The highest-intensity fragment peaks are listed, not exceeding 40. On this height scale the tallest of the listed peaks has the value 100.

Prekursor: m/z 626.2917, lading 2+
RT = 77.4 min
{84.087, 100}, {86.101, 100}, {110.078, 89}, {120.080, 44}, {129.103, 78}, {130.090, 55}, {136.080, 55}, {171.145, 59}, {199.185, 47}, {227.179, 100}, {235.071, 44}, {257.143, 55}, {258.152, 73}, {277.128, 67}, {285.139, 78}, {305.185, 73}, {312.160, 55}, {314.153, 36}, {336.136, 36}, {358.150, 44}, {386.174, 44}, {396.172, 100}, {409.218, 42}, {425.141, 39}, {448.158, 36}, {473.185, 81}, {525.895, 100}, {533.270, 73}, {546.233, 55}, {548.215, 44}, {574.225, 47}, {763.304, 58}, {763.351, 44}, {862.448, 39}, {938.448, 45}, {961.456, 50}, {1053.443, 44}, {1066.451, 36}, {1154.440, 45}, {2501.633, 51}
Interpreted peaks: y3 +ASK = 305.185 | y8 = 938.448 | y1-H2O = 129.103 | imm F = 120.080
Suggested sequence: PTDGYHFEASK
Conf.: about even

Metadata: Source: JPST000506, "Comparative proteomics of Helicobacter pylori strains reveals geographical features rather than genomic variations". Protease used: trypsin.